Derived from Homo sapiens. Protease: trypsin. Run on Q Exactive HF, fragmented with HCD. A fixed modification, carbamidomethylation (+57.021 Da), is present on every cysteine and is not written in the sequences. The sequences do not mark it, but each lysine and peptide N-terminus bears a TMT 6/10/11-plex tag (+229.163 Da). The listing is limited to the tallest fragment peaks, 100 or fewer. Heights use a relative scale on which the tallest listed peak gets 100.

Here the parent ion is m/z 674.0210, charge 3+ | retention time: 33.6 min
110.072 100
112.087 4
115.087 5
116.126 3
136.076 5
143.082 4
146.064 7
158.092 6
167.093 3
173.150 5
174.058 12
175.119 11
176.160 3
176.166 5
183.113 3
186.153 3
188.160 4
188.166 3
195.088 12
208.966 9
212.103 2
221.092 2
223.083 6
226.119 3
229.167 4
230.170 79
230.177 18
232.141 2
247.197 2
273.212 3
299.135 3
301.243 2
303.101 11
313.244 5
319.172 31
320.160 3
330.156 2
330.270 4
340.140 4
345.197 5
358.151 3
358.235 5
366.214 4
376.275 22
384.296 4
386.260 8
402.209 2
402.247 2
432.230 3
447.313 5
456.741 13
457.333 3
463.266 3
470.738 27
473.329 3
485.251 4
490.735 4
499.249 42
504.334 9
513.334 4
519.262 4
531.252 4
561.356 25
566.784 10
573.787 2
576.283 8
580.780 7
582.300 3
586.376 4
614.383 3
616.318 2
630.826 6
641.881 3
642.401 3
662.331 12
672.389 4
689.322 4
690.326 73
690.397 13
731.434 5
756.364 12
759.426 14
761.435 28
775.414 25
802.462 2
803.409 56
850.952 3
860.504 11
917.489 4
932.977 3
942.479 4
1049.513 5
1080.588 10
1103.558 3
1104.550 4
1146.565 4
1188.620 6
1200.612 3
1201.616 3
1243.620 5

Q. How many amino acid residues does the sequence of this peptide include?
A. The peptide is 16 residues long.

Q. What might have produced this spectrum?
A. DSSGNLHGYVAEGGAK (confidence 99%)

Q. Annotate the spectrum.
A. y(1) +K at 376.275, y(2) +A at 447.313, y(3) +G at 504.334, y(4) +G at 561.356, y(5) +E at 690.397, y(6) +A at 761.435, y(7) +V at 860.504, y(9) +GY at 1080.588, b(1) +D at 345.197, b(2) +S at 432.230, b(3) +S at 519.262, b(4) +G at 576.283, b(5) +N at 690.326, b(6) +L at 803.409, b(7)++ +H at 470.738, b(8)++ +G at 499.249, b(9)++ +Y at 580.780, y(5)-H2O at 672.389, y(10)-NH3 at 1200.612, b(8)-NH3++ at 490.735, a(5) at 662.331, a(6) at 775.414, int HG-CO at 167.093, int HG at 195.088, int GY at 221.092, int GYV at 320.160, int HGY at 358.151, Imm-H at 110.072, Imm-Y at 136.076, cleaved tag at 230.170, y(10)-NH3 13C at 1201.616

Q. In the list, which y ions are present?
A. y1, y2, y3, y4, y5, y6, y7 and y9.

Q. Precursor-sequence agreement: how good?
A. Calc. m/z 674.0215, error -0.8 ppm.